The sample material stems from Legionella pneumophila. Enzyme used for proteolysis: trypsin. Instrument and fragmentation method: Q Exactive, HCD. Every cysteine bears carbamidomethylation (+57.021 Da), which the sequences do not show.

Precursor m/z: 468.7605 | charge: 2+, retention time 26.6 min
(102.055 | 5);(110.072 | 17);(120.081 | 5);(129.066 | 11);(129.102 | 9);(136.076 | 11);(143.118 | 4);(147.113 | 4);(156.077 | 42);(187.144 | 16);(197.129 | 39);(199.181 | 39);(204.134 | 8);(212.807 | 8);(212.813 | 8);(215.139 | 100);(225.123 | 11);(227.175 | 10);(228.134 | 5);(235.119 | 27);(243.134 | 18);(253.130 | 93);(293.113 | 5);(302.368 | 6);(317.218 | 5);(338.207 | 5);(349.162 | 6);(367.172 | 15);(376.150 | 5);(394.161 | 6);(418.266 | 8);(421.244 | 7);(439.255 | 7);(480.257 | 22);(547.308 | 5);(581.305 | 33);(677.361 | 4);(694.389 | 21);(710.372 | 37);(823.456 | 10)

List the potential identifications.
EILTLNPH
Probability correct: 0.99

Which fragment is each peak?
a1 = 102.055 | immonium H = 110.072 | y1 = 156.077 | internal IL-CO = 199.181 | a2 = 215.139 | b2-H2O = 225.123 | internal IL = 227.175 | internal LN = 228.134 | y2-H2O = 235.119 | b2 = 243.134 | y2 = 253.130 | b3-H2O = 338.207 | y3-H2O = 349.162 | y3 = 367.172 | b4-H2O = 439.255 | y4 = 480.257 | y5 = 581.305 | y6-NH3 = 677.361 | y6 = 694.389

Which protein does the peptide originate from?
NADH-quinone oxidoreductase subunit F (nuoF, A0AAN5PGK9), residues 100 to 107 (not unique: other genes encoding it, 1).

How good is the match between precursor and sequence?
The theoretical value, m/z 468.7611, yields a relative error of -1.3 ppm.

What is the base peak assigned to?
The annotation at m/z 215.139 is a2, which stands for the first 2 residues (EI), charge 1+, minus CO.